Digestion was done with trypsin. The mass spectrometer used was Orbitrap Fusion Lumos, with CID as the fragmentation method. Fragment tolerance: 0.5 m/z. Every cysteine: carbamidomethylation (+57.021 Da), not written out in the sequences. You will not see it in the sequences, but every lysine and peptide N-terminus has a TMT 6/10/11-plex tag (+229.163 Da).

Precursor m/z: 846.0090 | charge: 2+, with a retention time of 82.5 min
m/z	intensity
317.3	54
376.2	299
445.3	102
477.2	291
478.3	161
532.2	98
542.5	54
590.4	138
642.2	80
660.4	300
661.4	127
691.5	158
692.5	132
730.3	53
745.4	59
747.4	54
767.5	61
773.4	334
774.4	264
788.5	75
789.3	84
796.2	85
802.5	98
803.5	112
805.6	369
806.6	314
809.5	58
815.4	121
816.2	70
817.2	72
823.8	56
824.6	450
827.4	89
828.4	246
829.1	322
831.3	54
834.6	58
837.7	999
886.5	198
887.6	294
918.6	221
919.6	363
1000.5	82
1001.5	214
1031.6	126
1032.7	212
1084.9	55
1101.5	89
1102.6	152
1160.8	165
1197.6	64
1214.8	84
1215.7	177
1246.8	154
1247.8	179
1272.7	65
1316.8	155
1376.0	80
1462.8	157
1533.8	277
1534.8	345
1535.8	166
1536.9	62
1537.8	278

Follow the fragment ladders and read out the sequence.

Precursor neutral mass is 1690.003 Da (m/z 846.0090, charge state 2+).

y ladder, read from the C-terminal end, beginning with water plus a proton (19.018):
y1 376.2: +357.2 = K(+229.16)
y2 477.2: +101.0 = T
y3 590.4: +113.2 = L/I
y4 691.5: +101.1 = T
y5 805.6: +114.1 = N
y6 918.6: +113.0 = L/I
y7 1031.6: +113.0 = L/I
y9 1246.8: +215.2 = maybe N + T, or Q + S; order not shown
Gap between the last y ion and the whole peptide (MH+): 444.2 = maybe N + T, or Q + S, after taking off the terminal +229.16; order not shown

b series, read from the N-terminus, beginning at a proton (1.007):
b1 317.3: +316.3 = S with the terminal +229.16
b2 445.3: +128.0 = Q
b3 532.2: +86.9 = S
b4 660.4: +128.2 = Q
b5 773.4: +113.0 = L/I
b6 886.5: +113.1 = L/I
b7 1000.5: +114.0 = N
b8 1101.5: +101.0 = T
b9 1214.8: +113.3 = L/I
Delta mass, final b ion to full peptide (MH+ minus water): 458.2 = maybe K(+229.16) + T; order not shown

SQSQLLNTLTK, calculated mass 1690.003 Da, is the peptide that was matched. The steps do not tell L from I, so the letters chosen there are not shown by the ladders.

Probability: 99%
Fragment matches: b1 = 317.3 | y1 = 376.2 | b2 = 445.3 | y2 = 477.2 | b3 = 532.2 | y3 = 590.4 | b4-H2O = 642.2 | b4 = 660.4 | b4 M+1 = 661.4 | y4 = 691.5 | a5 = 745.4 | b5 = 773.4 | y5-NH3 = 788.5 | y5 = 805.6 | b6 = 886.5 | y6 = 918.6 | b7 = 1000.5 | y7 = 1031.6 | b8 = 1101.5 | b9-NH3 = 1197.6 | b9 = 1214.8 | y9 = 1246.8